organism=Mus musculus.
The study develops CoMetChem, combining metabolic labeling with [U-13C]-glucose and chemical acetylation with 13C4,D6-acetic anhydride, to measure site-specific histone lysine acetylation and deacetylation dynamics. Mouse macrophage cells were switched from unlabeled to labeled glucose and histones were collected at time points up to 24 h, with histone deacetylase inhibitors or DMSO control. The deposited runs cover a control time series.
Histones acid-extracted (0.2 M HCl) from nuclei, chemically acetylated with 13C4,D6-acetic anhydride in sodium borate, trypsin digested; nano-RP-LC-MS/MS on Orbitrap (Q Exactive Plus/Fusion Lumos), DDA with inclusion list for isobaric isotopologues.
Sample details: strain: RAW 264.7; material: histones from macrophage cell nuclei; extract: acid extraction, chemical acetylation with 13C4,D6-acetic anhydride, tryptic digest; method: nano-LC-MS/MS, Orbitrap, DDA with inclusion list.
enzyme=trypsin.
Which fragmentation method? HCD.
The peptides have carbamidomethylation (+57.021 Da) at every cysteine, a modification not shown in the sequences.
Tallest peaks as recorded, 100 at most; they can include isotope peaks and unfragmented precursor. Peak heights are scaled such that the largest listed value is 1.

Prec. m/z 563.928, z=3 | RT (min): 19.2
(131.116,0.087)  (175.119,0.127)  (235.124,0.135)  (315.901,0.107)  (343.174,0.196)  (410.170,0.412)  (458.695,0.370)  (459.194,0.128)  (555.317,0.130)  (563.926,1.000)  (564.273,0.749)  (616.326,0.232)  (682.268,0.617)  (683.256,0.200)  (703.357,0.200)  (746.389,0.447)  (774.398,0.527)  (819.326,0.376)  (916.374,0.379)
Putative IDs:
1. RYPAGASAPHCEMSR | highly likely, 90%
Elemental formula: C69H108N24O22S2
Theoretical neutral mass: 1688.7511 Da
Matched intensity: 71%
Cleavages seen: 6 of 14
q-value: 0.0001
Protein: Tapasin (Tapbp, Q9R233)
Protein's organism: Mus musculus
Observed mass: 1688.762 Da
Order not fixed by the main ion series: R1-A6, C11-S14
Explained peaks:
mz,ion
175.119,y1
682.268,y5
819.326,y6
410.170,y6^2+
916.374,y7
458.695,y7^2+
616.326,b6
703.357,b7
774.398,b8
343.174,b7-H2O^2+
563.926,parent^3+
459.194,y7^2+ M+1